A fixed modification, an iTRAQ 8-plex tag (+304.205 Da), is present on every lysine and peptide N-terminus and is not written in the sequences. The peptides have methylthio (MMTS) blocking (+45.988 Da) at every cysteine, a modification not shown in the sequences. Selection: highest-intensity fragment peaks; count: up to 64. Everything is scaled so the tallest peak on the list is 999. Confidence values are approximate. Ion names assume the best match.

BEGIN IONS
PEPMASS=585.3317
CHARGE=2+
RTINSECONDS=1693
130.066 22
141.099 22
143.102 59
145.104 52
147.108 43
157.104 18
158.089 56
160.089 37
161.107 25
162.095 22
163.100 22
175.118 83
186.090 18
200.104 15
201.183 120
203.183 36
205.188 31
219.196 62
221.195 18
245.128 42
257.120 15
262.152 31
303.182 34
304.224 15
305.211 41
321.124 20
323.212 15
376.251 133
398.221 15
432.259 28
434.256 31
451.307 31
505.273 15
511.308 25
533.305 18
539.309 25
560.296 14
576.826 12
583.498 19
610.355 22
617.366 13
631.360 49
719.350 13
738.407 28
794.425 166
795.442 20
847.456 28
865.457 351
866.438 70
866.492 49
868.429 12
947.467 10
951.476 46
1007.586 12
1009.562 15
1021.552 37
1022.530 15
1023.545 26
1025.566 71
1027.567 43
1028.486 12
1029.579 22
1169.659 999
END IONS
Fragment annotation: 175.118 (y1 +R), 262.152 (y2 +S), 432.259 (y4 +GI), 631.360 (y6 +AQ), 794.425 (y7 +Y), 376.251 (b1 +A), 539.309 (b2 +Y), 610.355 (b3 +A), 738.407 (b4 +Q), 795.442 (b5 +G), 158.089 (y1-17), 245.128 (y2-17), 511.308 (a2), 576.826 (precursor-17^2), 1169.659 (precursor)
Candidate: AYAQGISR, near certain, 99%
Calculated monoisotopic mass: 1168.6507 Da
Bond coverage: 7 of 7
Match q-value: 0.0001
Protein: Citrate synthase, mitochondrial (CS, O75390)
Taxon: Homo sapiens
Residues the ladder does not order: none

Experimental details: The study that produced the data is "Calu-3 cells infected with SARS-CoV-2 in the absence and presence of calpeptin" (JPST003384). organism=Homo sapiens. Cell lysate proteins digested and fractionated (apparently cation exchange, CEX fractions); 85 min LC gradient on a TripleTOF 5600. Experimental condition: strain: Calu-3; material: cells. The digestion used trypsin. Note that the instrument was TripleTOF 5600.